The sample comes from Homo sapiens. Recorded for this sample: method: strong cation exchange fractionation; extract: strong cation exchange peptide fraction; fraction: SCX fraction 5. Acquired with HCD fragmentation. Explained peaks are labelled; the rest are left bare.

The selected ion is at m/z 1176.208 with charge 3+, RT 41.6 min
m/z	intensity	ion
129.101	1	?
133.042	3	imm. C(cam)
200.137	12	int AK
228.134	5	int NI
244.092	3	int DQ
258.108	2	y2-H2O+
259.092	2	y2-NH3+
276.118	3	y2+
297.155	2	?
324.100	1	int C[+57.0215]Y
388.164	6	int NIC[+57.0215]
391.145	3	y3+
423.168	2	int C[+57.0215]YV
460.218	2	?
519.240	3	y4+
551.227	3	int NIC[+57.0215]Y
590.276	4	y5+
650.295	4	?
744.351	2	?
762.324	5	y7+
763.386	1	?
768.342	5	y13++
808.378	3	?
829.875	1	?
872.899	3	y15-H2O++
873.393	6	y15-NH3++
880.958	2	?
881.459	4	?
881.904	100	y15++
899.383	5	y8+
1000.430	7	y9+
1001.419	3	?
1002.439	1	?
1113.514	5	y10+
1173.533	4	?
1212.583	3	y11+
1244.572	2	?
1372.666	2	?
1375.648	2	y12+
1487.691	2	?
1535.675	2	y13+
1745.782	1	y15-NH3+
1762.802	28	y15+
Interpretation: M[+15.9949]WAAFPPDVGGNVDYKNIC[+57.0215]YVITHGDAKDQE
Estimated probability: 90%
Matched intensity: 86%
Bond coverage: 12 of 30
Protein: Myosin regulatory light chain 11 (MYL11, Q96A32)
Position in protein: 139-169
Species: Homo sapiens
Residues whose order the peaks leave open: M1-K16, N17-I18, G25-D26, Q30-E31